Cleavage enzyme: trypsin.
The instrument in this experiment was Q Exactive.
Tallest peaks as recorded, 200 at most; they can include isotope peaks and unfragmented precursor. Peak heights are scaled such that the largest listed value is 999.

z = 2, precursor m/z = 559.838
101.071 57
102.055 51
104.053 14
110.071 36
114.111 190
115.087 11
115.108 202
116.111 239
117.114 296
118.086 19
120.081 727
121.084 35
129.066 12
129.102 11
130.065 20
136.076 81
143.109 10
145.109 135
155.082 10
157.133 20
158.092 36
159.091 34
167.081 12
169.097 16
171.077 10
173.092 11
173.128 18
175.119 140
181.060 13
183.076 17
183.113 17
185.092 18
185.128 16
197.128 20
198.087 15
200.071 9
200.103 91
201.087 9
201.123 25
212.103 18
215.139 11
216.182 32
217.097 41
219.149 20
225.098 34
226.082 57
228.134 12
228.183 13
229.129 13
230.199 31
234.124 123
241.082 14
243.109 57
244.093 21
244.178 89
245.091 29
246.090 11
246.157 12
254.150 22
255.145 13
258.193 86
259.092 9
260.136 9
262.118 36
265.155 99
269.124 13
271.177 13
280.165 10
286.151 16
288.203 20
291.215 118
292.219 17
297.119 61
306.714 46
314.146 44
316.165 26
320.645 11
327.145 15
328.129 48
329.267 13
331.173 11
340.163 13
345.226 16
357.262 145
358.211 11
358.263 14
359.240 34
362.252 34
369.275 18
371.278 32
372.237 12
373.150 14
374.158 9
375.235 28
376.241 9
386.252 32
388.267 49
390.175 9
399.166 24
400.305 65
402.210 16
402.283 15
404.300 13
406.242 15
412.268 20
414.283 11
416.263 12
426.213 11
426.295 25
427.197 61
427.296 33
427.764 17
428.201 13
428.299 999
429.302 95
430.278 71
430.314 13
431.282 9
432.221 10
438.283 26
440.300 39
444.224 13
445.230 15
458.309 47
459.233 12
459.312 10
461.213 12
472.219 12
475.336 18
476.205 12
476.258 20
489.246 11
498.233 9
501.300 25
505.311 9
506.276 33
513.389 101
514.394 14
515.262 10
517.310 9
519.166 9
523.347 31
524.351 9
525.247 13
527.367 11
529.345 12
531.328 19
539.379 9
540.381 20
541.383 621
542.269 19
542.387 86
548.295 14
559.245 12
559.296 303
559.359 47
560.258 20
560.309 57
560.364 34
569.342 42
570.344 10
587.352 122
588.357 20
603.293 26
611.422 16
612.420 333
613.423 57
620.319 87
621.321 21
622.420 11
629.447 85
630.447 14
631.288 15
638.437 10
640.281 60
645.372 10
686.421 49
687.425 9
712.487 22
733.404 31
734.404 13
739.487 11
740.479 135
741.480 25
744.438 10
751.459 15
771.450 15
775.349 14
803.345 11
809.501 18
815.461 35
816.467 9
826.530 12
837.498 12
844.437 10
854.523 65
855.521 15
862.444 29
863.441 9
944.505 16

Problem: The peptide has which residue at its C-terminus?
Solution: Valine (V)

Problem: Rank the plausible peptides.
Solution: [iTRAQ4plex]-VLAIAQNFV, 0.99

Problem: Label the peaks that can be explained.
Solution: b(3) = 428.299, Imm-F = 120.081, b(4) = 541.383, b(5) = 612.420, tag reporter = 117.114, tag reporter = 116.111, tag reporter = 115.108, tag reporter = 114.111, b(2) = 357.262, cleaved tag = 145.109, b(6) = 740.479, int. NF-CO = 234.124, a(4) = 513.389, y(2) = 265.155, b(3) M+1 = 429.302, int. AQ = 200.103, b(1) = 244.178, b(4) M+1 = 542.387, b(7) = 854.523, a(3) = 400.305, int. QN = 243.109, Imm-Q = 101.071, b(5) M+1 = 613.423, int. AQN = 314.146, int. NF = 262.118, Imm-F M+1 = 121.084, a(1) = 216.182, b(6) M+1 = 741.480, a(6) = 712.487, int. LA-CO = 157.133, y(1) = 118.086, int. LA = 185.128, b(7) M+1 = 855.521, a(4) M+1 = 514.394, b(2) M+1 = 358.263, a(2) = 329.267, b(7)-NH3 = 837.498, a(7) = 826.530, int. AQNF = 461.213, y(4)-H2O = 489.246, int. QNF = 390.175

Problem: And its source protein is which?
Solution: Large ribosomal subunit protein uL14m (Mrpl14, Q9D1I6), residues 137 to 145.

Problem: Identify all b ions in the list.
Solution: b1, b2, b3, b4, b5, b6 and b7.

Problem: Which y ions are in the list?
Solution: y1 and y2.

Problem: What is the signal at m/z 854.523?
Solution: The ion at m/z 854.523 is b(7), corresponding to the first 7 residues (VLAIAQN), charge 1+.